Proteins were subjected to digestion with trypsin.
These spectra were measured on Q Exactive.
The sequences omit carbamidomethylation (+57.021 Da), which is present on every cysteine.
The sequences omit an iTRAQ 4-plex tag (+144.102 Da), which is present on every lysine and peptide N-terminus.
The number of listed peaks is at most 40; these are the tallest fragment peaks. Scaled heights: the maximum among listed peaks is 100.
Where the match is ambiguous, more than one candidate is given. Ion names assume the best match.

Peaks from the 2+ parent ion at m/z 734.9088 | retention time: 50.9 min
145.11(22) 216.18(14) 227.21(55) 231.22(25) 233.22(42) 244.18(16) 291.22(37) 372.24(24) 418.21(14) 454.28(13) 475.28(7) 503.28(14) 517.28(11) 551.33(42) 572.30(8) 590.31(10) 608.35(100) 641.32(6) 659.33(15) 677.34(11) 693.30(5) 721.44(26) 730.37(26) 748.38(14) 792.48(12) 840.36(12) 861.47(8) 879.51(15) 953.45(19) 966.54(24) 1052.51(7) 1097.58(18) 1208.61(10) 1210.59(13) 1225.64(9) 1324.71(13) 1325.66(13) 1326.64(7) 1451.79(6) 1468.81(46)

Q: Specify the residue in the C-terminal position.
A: Lysine (K).

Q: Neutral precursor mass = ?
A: The m/z less the proton mass (1.00728), all multiplied by 2, is 1467.803 Da.

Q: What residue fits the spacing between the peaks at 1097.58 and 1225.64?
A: The step is 128.06; glutamine (Q) has residue mass 128.06 and matches it.

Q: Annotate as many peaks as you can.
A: y1+ (291.22), y2+ (454.28), y3+ (551.33), y4+ (608.35), y5+ (721.44), y6+ (792.48), y7+ (879.51), y8+ (966.54), y9+ (1097.58), y10+ (1225.64), b1+ (244.18), b2+ (372.24), b3+ (503.28), b4+ (590.31), b5+ (677.34), b6+ (748.38), b7+ (861.47), y10-NH3+ (1208.61), b4-H2O+ (572.30), b5-H2O+ (659.33), b6-H2O+ (730.37), a1+ (216.18), a3+ (475.28), precursor+ (1468.81), whole tag (145.11)

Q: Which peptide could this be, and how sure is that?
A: VQMSSAIGPYK 99%
Looks chimeric with: DSAVLFTEQCR [z=2] - b3+ (418.21), b4+ (517.28), y5+ (693.30), y6+ (840.36), y7+ (953.45), y10+ (1210.59)